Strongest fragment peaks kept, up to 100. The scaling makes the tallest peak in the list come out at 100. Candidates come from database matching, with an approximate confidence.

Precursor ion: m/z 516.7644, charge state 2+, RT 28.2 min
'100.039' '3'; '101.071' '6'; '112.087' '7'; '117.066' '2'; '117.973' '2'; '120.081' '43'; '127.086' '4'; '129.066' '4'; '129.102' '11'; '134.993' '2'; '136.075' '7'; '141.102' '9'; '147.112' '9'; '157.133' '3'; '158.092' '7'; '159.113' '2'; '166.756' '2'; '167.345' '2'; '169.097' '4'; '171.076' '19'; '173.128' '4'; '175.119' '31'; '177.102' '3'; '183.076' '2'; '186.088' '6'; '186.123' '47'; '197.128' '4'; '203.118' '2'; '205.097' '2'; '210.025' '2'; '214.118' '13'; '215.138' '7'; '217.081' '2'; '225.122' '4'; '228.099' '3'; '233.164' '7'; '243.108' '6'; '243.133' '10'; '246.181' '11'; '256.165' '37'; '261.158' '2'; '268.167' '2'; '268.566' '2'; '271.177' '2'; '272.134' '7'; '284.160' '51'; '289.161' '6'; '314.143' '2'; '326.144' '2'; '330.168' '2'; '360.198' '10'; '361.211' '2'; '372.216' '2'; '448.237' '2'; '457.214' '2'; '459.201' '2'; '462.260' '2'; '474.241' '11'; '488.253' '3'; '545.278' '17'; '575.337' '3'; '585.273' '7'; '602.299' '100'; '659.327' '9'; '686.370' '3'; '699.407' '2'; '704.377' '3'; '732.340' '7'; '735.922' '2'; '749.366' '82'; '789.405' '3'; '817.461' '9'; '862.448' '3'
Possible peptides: {"[Acetyl]-GALFGANANR": "99%"}
Formula: C44H69N15O14
Monoisotopic mass: 1031.5148 Da
Bond coverage: 9 of 9
Protein: V-type proton ATPase subunit E 1 (ATP6V1E1, P36543)
Taxon: Homo sapiens
Measured neutral mass: 1031.514 Da
Residues whose order the peaks leave open: none
Labelled peaks: 175.119 (y1); 289.161 (y2); 360.198 (y3); 474.241 (y4); 545.278 (y5); 602.299 (y6); 749.366 (y7); 862.448 (y8); 100.039 (b1); 171.076 (b2); 284.160 (b3); 488.253 (b5); 158.092 (y1-NH3); 272.134 (y2-NH3); 457.214 (y4-NH3); 585.273 (y6-NH3); 732.340 (y7-NH3); 256.165 (a3); 101.071 (int GA-CO); 129.066 (int GA); 177.102 (int FG-CO); 186.088 (int AN); 205.097 (int FG); 233.164 (int LF-CO); 243.108 (int GAN); 261.158 (int LF); 314.143 (int GANA); 112.087 (immonium R-NH3); 120.081 (immonium F)

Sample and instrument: Sample species: Homo sapiens. Recorded for this sample: run type: fraction series; material: post-mortem brain tissue; clinical group: dementia; fraction: ERLIC fraction 05. The digest was prepared with trypsin. Note that fragmentation was by HCD.